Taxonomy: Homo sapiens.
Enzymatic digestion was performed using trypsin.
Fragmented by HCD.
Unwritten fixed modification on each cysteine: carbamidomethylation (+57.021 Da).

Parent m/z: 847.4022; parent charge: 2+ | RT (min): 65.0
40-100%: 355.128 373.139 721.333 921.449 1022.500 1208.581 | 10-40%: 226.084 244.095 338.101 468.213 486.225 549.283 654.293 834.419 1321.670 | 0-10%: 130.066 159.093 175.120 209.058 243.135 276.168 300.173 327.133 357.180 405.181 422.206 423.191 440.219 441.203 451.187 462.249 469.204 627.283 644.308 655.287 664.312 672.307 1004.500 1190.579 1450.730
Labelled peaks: {"y1": 175.120, "y2": 276.168, "y3": 462.249, "y4": 549.283, "y5": 664.312, "y6": 721.333, "y7": 834.419, "y8": 921.449, "y9": 1022.500, "y10": 1208.581, "y11": 1321.670, "b2": 244.095, "b3": 373.139, "b4": 486.225, "b5": 672.307, "y10-H2O": 1190.579, "b2-H2O": 226.084, "b3-H2O": 355.128, "b4-H2O": 468.213, "b5-H2O": 654.293, "a5": 644.308, "EL internal": 243.135, "LW internal": 300.173, "NEL internal": 357.180, "imm(W)": 159.093}
Assignment: ENELWTSLGDSWTR - 99%
Mods: none | Molecular formula: C74H108N20O26 | Calculated mass: 1692.7744 Da | Precursor error: +9.1 ppm | Bond coverage: 12 of 13 | From protein: Epidermal growth factor receptor kinase substrate 8-like protein 1 (EPS8L1, Q8TE68) | Precursor neutral mass: 1692.790 Da | Order not shown by the fragments: E1-N2